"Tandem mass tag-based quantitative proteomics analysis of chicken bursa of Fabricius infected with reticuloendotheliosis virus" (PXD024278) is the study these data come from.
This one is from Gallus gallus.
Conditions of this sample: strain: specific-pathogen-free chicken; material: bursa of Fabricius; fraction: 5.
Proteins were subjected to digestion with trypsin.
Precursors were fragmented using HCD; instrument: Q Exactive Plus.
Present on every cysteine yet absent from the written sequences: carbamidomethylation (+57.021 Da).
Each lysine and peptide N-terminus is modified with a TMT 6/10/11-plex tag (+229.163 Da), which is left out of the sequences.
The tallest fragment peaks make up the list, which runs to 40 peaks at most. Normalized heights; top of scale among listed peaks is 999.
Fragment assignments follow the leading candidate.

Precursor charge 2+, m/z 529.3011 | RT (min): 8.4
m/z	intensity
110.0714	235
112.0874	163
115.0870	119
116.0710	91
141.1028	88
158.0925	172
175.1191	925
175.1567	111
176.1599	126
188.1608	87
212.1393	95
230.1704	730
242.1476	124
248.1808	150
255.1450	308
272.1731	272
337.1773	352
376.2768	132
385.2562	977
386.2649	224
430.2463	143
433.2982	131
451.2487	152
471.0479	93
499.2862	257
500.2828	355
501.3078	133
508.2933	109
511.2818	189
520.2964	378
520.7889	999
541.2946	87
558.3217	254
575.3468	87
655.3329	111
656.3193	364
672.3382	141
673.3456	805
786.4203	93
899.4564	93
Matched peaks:
175.1191 → y1 +R
272.1731 → y2 +P
385.2562 → y3 +L
500.2828 → y4 +D
672.3382 → y6 +GD
386.2649 → b1 +R
558.3217 → b3 +GD
673.3456 → b4 +D
337.1773 → b4 2+
786.4203 → b5 +L
158.0925 → y1-NH3
255.1450 → y2-NH3
541.2946 → b3-NH3
655.3329 → b4-H2O
656.3193 → b4-NH3
520.2964 → precursor-H2O 2+
520.7889 → precursor-NH3 2+
112.0874 → imm R-NH3
230.1704 → cleaved tag
Top candidate: RGDDLPR - almost certain
Mods: only the fixed ones | Formula: C41[13C]4H77N14[15N]O14 | Theoretical neutral mass: 1056.5879 Da | Precursor mass error: -0.2 ppm | Matched intensity: 74% | Bonds covered: 5 of 6 | From protein: Eukaryotic translation initiation factor 3 subunit A (EIF3A, A0A8V0XE72)